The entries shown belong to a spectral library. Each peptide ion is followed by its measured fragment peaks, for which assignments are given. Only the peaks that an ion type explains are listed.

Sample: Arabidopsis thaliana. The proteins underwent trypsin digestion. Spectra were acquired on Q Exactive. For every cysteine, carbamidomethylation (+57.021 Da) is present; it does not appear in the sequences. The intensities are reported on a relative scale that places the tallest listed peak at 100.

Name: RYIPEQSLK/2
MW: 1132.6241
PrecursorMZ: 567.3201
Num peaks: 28
84.045 22 immonium E-H2O
84.081 100 immonium K-NH3
86.097 74 immonium L/I
101.071 22 immonium Q
102.055 2 immonium E
112.087 3 immonium R-NH3
129.102 67 y1-H2O
130.086 48 y1-NH3
136.076 11 immonium Y
147.113 64 y1
227.103 6 int PE
260.197 15 y2
265.659 4 b4++
320.169 4 b2
347.228 7 y3
355.164 7 int PEQ
405.260 19 a3
433.256 51 b3
558.808 2 precursor-NH3++
659.352 51 b5
701.384 4 y6
759.414 9 a6
787.409 14 b6
846.447 20 a7
856.428 13 b7-H2O
874.437 27 b7
959.530 25 a8
987.527 2 b8
Estimated probability: 99%

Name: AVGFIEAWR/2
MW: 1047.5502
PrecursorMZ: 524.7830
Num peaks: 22
84.045 3 immonium E-H2O
86.097 52 immonium L/I
102.056 2 immonium E
120.081 52 immonium F
143.118 100 a2
158.093 5 y1-NH3
159.092 9 immonium W
171.113 30 b2
175.119 26 y1
177.102 12 int GF-CO
205.098 3 int GF
228.134 15 b3
243.134 4 int IE
258.124 3 int AW
344.171 9 y2-NH3
361.196 4 y2
415.210 5 y3-NH3
432.235 16 y3
561.278 26 y4
674.361 28 y5
821.427 7 y6
878.450 63 y7
Estimated probability: 99%

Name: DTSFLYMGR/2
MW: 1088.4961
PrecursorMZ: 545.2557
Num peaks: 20
86.097 100 immonium L/I
112.087 5 immonium R-NH3
120.081 61 immonium F
136.076 25 immonium Y
158.092 8 y1-NH3
175.119 34 y1
189.087 36 a2
199.072 40 b2-H2O
207.113 26 int SF-CO
215.114 11 y2-NH3
217.082 11 b2
232.139 11 y2
235.107 11 int SF
286.103 25 b3-H2O
346.152 6 y3-NH3
363.178 15 y3
526.244 56 y4
639.326 61 y5
786.395 23 y6
873.426 28 y7
Estimated probability: 99%